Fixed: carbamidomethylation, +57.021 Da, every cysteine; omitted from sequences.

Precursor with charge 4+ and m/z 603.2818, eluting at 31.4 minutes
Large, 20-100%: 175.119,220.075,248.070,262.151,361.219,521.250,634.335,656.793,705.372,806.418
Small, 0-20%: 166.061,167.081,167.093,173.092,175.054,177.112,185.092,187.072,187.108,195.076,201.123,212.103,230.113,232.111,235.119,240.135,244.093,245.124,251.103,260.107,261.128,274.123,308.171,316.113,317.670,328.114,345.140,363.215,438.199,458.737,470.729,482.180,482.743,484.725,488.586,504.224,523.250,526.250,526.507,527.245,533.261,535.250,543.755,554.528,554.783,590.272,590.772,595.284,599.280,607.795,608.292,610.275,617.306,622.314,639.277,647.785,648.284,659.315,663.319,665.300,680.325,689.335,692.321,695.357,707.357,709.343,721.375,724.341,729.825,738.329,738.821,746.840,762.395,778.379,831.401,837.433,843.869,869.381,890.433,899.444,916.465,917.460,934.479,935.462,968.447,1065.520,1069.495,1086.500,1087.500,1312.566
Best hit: CSPHKVCVTQDYQTALCVSR as its M+1 isotope
Confidence: 0.90
Mods: only the fixed ones
Molecular formula: C99H161N31O33S3
Matched intensity: 73%
Protein match: Testican-1 (SPOCK1, Q08629)
Protein positions: 91-110
Organism: Homo sapiens
Stretches of unproven order: C1-S2, P3-H4
Labelled peaks: 175.119 [y_1], 262.151 [y_2], 361.219 [y_3], 521.250 [y_4], 261.128 [y_4++], 634.335 [y_5], 317.670 [y_5++], 705.372 [y_6], 806.418 [y_7], 934.479 [y_8], 248.070 [b_2], 482.180 [b_4], 610.275 [b_5], 709.343 [b_6], 869.381 [b_7], 968.447 [b_8], 484.725 [b_8++], 1069.495 [b_9], 535.250 [b_9++], 599.280 [b_10++], 1312.566 [b_11], 656.793 [b_11++], 438.199 [b_11+++], 738.329 [b_12++], 245.124 [y_2-NH3], 504.224 [y_4-NH3], 617.306 [y_5-NH3], 916.465 [y_8-H2O], 917.460 [y_8-NH3], 458.737 [y_8-H2O++], 692.321 [b_6-NH3], 526.250 [b_9-H2O++], 590.272 [b_10-H2O++], 590.772 [b_10-NH3++], 647.785 [b_11-H2O++], 648.284 [b_11-NH3++], 843.869 [b_14-H2O++], 220.075 [a_2], 167.081 [int(SP-H2O)], 173.092 [int(TA)], 185.092 [int(SP)], 187.108 [int(VS)], 201.123 [int(VT)], 212.103 [int(TQ-H2O)], 230.113 [int(TQ)], 232.111 [int(VC-CO)], 235.119 [int(PH)], 244.093 [int(QD)], 260.107 [int(VC)], 274.123 [int(LC)], 345.140 [int(TQD)], 363.215 [int(PHK)], 622.314 [int(PHKVC)]

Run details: Species of origin: Homo sapiens. Conditions of this sample: strain: primary adipose-derived stem cells; medium: StemPro E8 serum- and albumin-free medium; time: 24 h preconditioning; method: nanoUPLC C18 reversed phase, Q Exactive Plus, positive mode, label-free. The digest was prepared with trypsin. Acquired with HCD fragmentation.